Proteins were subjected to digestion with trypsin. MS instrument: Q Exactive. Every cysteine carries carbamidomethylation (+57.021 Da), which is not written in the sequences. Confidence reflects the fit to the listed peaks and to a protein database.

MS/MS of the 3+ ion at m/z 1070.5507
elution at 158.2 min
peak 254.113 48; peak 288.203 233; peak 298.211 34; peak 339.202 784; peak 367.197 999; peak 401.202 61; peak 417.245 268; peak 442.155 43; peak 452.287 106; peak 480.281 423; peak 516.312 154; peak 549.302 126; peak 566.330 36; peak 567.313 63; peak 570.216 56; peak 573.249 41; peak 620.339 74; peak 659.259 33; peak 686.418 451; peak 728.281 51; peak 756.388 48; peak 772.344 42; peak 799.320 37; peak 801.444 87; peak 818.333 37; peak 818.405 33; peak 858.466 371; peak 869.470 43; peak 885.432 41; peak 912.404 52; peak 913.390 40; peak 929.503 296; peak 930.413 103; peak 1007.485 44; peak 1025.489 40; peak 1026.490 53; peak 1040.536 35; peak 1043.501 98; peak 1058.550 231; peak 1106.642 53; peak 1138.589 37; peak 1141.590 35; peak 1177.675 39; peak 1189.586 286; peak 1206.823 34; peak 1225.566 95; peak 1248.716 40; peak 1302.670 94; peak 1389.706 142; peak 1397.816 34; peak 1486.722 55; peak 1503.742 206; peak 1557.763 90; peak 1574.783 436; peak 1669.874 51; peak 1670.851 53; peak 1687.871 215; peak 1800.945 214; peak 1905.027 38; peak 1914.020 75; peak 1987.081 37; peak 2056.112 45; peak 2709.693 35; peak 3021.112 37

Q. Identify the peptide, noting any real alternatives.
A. (-17.03)-QAAIISAEGDSQAALLIANSLMEAGDGLVELR, near certain

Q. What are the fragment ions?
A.
254.11 → b3
288.20 → y2
298.21 → int(AII)
339.20 → a4
367.20 → b4
401.20 → int(ISAE)
417.25 → y3
452.29 → a5
480.28 → b5
516.31 → y4
549.30 → b6-H2O
567.31 → b6
620.34 → b7-H2O
686.42 → y6
801.44 → y7
858.47 → y8
929.50 → y9
1040.54 → y10-H2O
1058.55 → y10
1189.59 → y11
1225.57 → b13
1302.67 → y12
1389.71 → y13
1486.72 → y14-NH3
1503.74 → y14
1557.76 → y15-NH3
1574.78 → y15
1670.85 → y16-NH3
1687.87 → y16
1800.95 → y17
1914.02 → y18
2056.11 → y20